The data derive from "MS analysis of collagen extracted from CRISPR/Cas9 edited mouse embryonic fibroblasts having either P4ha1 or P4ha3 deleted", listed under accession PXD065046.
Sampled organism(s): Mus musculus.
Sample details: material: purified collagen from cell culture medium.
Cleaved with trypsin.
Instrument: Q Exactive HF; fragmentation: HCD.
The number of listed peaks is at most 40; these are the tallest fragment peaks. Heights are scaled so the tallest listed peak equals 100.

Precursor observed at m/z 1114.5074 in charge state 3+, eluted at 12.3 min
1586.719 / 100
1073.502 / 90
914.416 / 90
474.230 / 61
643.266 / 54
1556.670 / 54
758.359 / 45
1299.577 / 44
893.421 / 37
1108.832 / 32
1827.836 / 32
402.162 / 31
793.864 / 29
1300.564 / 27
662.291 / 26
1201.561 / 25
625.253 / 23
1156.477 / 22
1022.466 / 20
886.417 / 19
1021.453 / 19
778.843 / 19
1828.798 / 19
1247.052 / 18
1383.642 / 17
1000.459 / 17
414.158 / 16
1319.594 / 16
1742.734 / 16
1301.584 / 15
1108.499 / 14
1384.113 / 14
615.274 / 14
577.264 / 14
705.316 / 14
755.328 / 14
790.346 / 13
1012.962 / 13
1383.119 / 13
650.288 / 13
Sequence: unidentified
Observed mass: 3340.500 Da